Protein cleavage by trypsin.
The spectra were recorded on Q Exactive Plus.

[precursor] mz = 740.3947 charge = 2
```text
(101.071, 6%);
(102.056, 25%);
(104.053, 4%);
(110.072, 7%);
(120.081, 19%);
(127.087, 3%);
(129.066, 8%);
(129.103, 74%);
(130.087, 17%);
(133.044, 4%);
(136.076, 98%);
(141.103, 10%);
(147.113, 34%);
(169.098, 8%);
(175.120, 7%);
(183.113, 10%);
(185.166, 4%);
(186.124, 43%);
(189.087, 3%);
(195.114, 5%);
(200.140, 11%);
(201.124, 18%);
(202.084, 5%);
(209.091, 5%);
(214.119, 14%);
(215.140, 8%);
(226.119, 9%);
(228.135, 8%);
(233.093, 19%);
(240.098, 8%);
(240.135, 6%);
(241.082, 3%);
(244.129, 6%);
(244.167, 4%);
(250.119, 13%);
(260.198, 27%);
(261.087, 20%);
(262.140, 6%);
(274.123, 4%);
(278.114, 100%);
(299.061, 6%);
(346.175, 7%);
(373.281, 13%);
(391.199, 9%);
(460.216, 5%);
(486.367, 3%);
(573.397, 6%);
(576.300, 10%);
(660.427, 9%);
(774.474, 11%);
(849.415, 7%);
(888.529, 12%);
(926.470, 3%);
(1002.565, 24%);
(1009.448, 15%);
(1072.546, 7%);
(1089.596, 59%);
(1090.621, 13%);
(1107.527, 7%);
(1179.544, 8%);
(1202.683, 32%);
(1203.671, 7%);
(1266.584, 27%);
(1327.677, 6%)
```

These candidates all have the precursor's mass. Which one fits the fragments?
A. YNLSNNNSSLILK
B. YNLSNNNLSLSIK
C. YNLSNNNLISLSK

Answer A: YNLSNNNSSLILK. The b and y ion matches total 13 for A, 10 for B and 9 for C.

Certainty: confident
Peak identities:
278.114 b2
136.076 imm. Y
129.103 y1-H2O
1089.596 y10
147.113 y1
1202.683 y11
260.198 y2
1002.565 y9
261.087 b2-NH3
201.124 internal LS
130.087 y1-NH3
250.119 a2
373.281 y3
888.529 y8
200.140 internal NL-CO
774.474 y7
183.113 internal LS-H2O
391.199 b3
660.427 y6
228.135 internal NL
573.397 y5
202.084 internal SN
460.216 b4-H2O
486.367 y4